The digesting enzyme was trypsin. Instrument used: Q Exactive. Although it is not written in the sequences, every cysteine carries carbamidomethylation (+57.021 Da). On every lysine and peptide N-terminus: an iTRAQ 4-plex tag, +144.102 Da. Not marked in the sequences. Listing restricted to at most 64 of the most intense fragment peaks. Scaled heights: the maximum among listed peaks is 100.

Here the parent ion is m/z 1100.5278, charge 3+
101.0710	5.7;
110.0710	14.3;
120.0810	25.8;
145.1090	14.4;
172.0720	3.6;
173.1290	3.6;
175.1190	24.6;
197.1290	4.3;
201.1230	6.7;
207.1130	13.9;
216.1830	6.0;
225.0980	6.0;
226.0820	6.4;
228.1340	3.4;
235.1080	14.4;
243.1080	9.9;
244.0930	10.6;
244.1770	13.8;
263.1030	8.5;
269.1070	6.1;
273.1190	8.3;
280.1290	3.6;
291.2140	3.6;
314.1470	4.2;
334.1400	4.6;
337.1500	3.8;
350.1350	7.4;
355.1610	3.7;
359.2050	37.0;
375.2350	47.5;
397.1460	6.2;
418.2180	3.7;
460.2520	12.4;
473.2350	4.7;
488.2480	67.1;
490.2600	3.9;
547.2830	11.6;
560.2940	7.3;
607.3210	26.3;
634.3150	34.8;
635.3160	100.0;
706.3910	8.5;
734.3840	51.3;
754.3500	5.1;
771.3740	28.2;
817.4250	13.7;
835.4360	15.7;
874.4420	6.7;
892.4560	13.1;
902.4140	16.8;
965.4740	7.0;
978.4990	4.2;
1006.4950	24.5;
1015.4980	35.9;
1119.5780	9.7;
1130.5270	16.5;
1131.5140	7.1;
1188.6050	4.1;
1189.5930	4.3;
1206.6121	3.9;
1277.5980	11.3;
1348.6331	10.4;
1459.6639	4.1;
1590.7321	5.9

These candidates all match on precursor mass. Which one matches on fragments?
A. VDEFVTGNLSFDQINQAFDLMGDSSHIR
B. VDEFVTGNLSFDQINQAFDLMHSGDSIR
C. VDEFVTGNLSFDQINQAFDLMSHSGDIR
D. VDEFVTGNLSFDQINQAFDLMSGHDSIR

Answer: B

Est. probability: 0.99
Peaks accounted for: 635.3160 = b4+, 488.2480 = b3+, 734.3840 = b5+, 375.2350 = y3+, 359.2050 = b2+, 1015.4980 = y9+, 634.3150 = y6+, 771.3740 = y7+, 607.3210 = a4+, 120.0810 = imm(F), 175.1190 = y1+, 1006.4950 = b8+, 902.4140 = y8+, 1130.5270 = y10+, 835.4360 = b6+, 145.1090 = cleaved tag, 235.1080 = internal SF, 110.0710 = imm(H), 207.1130 = internal SF-CO, 244.1770 = b1+, 817.4250 = b6-H2O+, 892.4560 = b7+, 460.2520 = a3+, 547.2830 = y5+, 1277.5980 = y11+, 244.0930 = internal DQ, 1348.6331 = y12+, 243.1080 = internal NQ, 1119.5780 = b9+, 706.3910 = a5+, 263.1030 = internal FD, 273.1190 = internal TGN, 350.1350 = internal SFD, 874.4420 = b7-H2O+, 201.1230 = internal VT, 397.1460 = internal HSGD, 269.1070 = internal MH, 216.1830 = a1+, 225.0980 = internal HS, 1590.7321 = y14+, 101.0710 = imm(Q), 754.3500 = y7-NH3+, 473.2350 = y4-NH3+, 334.1400 = internal AFD, 1189.5930 = b10-NH3+, 314.1470 = internal NQA, 978.4990 = a8+, 1459.6639 = y13-NH3+, 1188.6050 = b10-H2O+, 490.2600 = y4+, 1206.6121 = b10+, 173.1290 = internal VT-CO, 172.0720 = internal GN, 228.1340 = internal NL